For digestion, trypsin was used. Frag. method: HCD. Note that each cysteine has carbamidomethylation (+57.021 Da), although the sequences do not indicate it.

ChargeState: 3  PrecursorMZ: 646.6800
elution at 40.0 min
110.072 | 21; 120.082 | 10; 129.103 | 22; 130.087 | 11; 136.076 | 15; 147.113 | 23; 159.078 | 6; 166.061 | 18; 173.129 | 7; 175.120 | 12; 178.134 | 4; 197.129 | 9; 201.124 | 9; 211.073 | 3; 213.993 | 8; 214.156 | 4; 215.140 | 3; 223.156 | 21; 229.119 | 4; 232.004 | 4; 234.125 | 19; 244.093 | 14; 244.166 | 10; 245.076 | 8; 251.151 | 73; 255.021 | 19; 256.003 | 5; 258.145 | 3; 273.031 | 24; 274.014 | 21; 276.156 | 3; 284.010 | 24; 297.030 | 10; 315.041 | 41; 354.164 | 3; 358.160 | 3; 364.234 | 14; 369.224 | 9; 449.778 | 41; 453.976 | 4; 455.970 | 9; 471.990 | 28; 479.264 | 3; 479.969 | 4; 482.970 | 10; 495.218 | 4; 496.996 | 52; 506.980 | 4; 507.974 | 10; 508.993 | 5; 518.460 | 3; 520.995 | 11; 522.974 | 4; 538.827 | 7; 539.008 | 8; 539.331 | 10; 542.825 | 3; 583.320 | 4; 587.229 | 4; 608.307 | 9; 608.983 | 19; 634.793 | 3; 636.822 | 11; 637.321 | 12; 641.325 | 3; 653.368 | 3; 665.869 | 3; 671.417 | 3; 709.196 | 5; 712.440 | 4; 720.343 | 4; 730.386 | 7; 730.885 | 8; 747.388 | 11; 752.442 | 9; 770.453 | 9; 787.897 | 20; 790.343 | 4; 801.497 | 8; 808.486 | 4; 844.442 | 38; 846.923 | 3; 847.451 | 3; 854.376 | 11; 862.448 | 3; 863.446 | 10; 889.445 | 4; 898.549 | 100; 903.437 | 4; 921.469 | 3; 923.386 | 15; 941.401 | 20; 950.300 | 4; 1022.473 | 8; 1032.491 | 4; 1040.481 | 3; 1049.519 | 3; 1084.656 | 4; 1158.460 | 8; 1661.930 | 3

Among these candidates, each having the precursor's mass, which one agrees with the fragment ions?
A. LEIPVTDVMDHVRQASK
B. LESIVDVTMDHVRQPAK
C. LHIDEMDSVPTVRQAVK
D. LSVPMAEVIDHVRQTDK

Option C, LHIDEMDSVPTVRQAVK.

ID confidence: 0.99
Peak labels: 147.113 (y_1), 801.497 (y_7), 898.549 (y_8), 449.778 (y_8++), 1084.656 (y_10), 542.825 (y_10++), 665.869 (y_12++), 730.386 (y_13++), 787.897 (y_14++), 844.442 (y_15++), 608.983 (y_16+++), 251.151 (b_2), 364.234 (b_3), 479.264 (b_4), 608.307 (b_5), 854.376 (b_7), 941.401 (b_8), 1040.481 (b_9), 846.923 (b_15++), 129.103 (y_1-H2O), 130.087 (y_1-NH3), 923.386 (b_8-H2O), 1022.473 (b_9-H2O), 223.156 (a_2), 173.129 (int TV-CO), 197.129 (int VP), 201.124 (int TV), 229.119 (int ID), 245.076 (int DE), 358.160 (int IDE), 495.218 (int HIDE), 110.072 (Imm-H), 730.885 (y_13++ isotope)